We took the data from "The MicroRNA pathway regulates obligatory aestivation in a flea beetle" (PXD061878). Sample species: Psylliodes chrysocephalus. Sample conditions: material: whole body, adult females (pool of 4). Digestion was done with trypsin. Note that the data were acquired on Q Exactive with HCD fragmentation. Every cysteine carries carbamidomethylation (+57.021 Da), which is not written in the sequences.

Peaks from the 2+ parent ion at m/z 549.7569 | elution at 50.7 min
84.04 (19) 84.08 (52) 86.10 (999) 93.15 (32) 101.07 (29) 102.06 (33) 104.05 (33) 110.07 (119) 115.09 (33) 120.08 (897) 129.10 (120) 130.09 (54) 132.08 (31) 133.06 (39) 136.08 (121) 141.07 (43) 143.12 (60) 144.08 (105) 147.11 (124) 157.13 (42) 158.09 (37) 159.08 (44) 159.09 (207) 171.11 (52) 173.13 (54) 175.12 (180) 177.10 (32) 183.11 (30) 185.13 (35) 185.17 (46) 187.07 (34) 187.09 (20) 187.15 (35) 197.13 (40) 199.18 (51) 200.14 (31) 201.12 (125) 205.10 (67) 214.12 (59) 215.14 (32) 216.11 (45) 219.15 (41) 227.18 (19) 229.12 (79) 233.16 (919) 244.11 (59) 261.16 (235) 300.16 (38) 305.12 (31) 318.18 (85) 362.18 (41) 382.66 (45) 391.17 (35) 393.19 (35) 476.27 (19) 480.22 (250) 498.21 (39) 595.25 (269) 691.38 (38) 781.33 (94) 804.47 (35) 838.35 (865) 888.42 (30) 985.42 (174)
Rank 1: LFGWDSSMR - 99%
Monoisotopic mass: 1097.4964 Da
Mass error: +2.6 ppm
Bond coverage: 7 of 8
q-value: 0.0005
Observed mass: 1097.499 Da
Residues the ladder does not order: S7-M8
Fragment ions: 86.10 = immonium L/I | 104.05 = immonium M | 120.08 = immonium F | 158.09 = y(1)-NH3+ | 159.09 = immonium W | 175.12 = y(1)+ | 177.10 = FG-CO internal | 205.10 = FG internal | 216.11 = GW-CO internal | 233.16 = a(2)+ | 244.11 = GW internal | 261.16 = b(2)+ | 318.18 = b(3)+ | 382.66 = y(6)-NH3++ | 391.17 = y(6)++ | 393.19 = y(3)+ | 480.22 = y(4)+ | 595.25 = y(5)+ | 781.33 = y(6)+ | 838.35 = y(7)+ | 985.42 = y(8)+